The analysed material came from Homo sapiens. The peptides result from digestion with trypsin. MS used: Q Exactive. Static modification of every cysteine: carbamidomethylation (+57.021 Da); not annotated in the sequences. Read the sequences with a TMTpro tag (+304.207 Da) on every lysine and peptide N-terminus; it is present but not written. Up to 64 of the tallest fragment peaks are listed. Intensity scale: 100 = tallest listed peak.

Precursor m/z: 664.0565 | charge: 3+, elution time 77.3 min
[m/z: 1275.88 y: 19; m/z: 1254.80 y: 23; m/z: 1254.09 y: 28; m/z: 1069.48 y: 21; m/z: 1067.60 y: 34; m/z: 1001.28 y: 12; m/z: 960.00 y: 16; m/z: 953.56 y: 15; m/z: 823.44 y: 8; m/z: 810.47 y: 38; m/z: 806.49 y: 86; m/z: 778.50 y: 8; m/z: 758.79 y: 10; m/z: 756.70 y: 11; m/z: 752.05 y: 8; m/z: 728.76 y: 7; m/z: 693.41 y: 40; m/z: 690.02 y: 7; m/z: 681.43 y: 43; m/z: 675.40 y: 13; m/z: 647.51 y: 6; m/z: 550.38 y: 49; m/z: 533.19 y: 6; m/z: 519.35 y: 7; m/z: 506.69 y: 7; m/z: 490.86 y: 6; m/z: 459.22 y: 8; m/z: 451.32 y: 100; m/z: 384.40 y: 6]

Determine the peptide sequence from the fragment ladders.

Precursor at m/z 664.0565 and 3+, hence neutral mass 1989.148 Da.

y fragments, read from the C-terminus, starting with one water and one proton (19.018):
y1 451.32: +432.30 = K(+304.21)
y2 550.38: +99.06 = V
y3 681.43: +131.05 = M
y4 810.47: +129.04 = E
From the end of the y ladder to the whole peptide (MH+): 1179.68 = a stretch that the mass alone does not identify

b series read N-terminus first; origin at a proton (1.007):
b2 519.35: +518.34 = a mass that would fit L/I + T, after taking off the terminal +304.21
b4 693.41: +174.06 = maybe S + S
b5 806.49: +113.08 = L/I
b6 953.56: +147.07 = F
b7 1067.60: +114.04 = N

From b 1067.60, y 810.47 and the neutral mass: 113.09 = L/I

Putting the steps together: [518.34 Da][174.06 Da]LFNLEMVK. This is not a full sequence. L is written for L/I.

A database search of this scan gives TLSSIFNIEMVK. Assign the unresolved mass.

518.34: [TMTpro]-TL, 518.339 by calculation
174.06: SS, 174.064 by calculation
The peptide's calculated mass is 1989.147 Da.

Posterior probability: 99%
Peak assignments: [(451.32, "y1"), (550.38, "y2"), (681.43, "y3"), (810.47, "y4"), (519.35, "b2"), (693.41, "b4"), (806.49, "b5"), (953.56, "b6"), (1067.60, "b7"), (675.40, "b4-H2O"), (778.50, "a5")]